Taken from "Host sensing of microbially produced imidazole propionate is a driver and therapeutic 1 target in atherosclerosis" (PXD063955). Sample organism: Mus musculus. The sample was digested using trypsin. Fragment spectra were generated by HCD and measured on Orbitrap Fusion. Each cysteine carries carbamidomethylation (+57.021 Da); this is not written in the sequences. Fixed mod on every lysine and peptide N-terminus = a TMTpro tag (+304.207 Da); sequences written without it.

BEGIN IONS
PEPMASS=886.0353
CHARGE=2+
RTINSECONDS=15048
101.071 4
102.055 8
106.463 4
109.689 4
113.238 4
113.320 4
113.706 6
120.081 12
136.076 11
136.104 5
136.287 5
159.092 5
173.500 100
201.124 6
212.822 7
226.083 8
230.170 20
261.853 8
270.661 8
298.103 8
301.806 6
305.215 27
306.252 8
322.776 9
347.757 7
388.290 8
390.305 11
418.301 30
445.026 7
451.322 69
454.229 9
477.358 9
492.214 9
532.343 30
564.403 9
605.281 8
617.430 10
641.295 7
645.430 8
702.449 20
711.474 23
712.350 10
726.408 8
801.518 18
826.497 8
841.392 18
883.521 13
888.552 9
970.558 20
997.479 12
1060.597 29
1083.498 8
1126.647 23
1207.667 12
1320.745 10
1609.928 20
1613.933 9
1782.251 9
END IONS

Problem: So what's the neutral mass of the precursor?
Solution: It comes to 1770.056 Da, via (m/z − 1.00728) × 2.

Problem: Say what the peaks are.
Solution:
mz,ion
451.322,y1 +K
564.403,y2 +I
711.474,y3 +F
826.497,y4 +D
883.521,y5 +G
970.558,y6 +S
1126.647,y8 +GV
418.301,b1 +L
532.343,b2 +N
645.430,b3 +L
702.449,b4 +G
801.518,b5 +V
888.552,b6 +S
1060.597,b8 +GD
1207.667,b9 +F
1320.745,b10 +I
390.305,a1
617.430,a3
120.081,imm(F)
305.215,cleaved tag

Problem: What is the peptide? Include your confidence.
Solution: LNLGVSGDFIK
Match probability: 99%

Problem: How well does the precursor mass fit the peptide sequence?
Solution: Calc. m/z 886.0341, error +1.3 ppm.

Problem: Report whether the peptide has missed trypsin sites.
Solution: Missed sites: 0.

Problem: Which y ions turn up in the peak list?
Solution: y1, y2, y3, y4, y5, y6 and y8.